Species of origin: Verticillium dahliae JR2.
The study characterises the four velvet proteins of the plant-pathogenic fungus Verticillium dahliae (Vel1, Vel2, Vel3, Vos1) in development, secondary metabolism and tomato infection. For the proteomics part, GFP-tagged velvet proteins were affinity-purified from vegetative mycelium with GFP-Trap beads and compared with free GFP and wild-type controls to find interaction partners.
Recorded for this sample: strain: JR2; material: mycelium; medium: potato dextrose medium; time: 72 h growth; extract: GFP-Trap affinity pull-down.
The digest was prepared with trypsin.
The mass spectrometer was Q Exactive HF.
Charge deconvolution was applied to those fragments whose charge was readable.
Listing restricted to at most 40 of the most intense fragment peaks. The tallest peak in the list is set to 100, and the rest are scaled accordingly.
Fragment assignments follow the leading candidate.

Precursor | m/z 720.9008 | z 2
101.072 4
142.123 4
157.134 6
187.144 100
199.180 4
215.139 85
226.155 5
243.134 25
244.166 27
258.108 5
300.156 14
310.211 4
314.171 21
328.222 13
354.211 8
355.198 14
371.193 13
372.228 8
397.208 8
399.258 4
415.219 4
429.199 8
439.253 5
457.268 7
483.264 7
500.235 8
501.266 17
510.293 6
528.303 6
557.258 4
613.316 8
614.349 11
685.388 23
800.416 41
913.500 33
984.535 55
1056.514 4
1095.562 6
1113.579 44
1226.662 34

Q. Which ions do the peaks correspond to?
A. y2 +PK at 244.166; y3 +Q at 372.228; y4 +E at 501.266; y5 +I at 614.349; y6 +A at 685.388; y7 +D at 800.416; y8 +I at 913.500; y9 +A at 984.535; y10 +E at 1113.579; y11 +L at 1226.662; b2 +TL at 215.139; b3 +L at 328.222; b4 +E at 457.268; b5 +A at 528.303; y2-H2O at 226.155; y3-H2O at 354.211; y3-NH3 at 355.198; y10-H2O at 1095.562; b3-H2O at 310.211; b4-H2O at 439.253; b5-H2O at 510.293; a2 at 187.144; internal-LE at 243.134; internal-EQ at 258.108; internal-AID at 300.156; internal-LEA at 314.171; internal-IEQ at 371.193; internal-EAID at 429.199; imm(Q) at 101.072

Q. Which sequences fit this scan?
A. TLLEAIDAIEQPK
Match probability: 99%

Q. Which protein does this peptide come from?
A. Elongation factor 1-alpha (BJF96_g9814, A0AA44WCG4), residues 240 to 252 (not unique: other genes encoding it, 4).

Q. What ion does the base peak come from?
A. m/z 187.144: a2, the first 2 residues (TL), charge 1+, minus CO.